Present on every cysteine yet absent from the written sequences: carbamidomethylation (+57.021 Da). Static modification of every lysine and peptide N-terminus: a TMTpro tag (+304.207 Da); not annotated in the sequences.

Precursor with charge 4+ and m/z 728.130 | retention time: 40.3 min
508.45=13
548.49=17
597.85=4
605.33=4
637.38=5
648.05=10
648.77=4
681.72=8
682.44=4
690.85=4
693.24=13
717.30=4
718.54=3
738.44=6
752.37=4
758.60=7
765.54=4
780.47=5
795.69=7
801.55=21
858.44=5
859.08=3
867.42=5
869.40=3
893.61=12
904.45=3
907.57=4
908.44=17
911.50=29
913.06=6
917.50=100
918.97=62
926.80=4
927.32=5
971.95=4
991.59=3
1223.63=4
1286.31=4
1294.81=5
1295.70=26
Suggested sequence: RGEMTGEEGEKETETEGK, probable, 90%
Modified residues: only the fixed ones
Chemical formula: C102[13C]21H204N26[15N]6O45S
Calculated mass: 2908.4906 Da
Bonds covered: 7 of 17
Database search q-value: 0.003
Protein: Sodium/potassium/calcium exchanger 1 (Slc24a1, Q91WD8)
Species: Mus musculus
Precursor neutral mass: 2908.491 Da
Order not fixed by the main ion series: R1-E8, G9-E10, K11-E12, G17-K18
Explained peaks: 508.45 is y2 | 597.85 is b8^2+ | 637.38 is y3 | 648.05 is b12^3+ | 690.85 is b10^2+ | 738.44 is y4 | 765.54 is y8^2+ | 801.55 is b16^3+ | 858.44 is y10^2+ | 867.42 is y5 | 908.44 is a6

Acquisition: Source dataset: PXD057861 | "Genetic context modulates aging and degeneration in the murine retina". Material from Mus musculus was analysed. Experimental condition: material: retina; mixed conditions: nine mouse strains at 4, 12 and 18 months, both sexes, plus pooled carrier channel. Digestion enzyme: trypsin. The spectra come from Orbitrap Eclipse, and fragmentation was by CID. Fragment masses are of low resolution, good to about 0.5 m/z.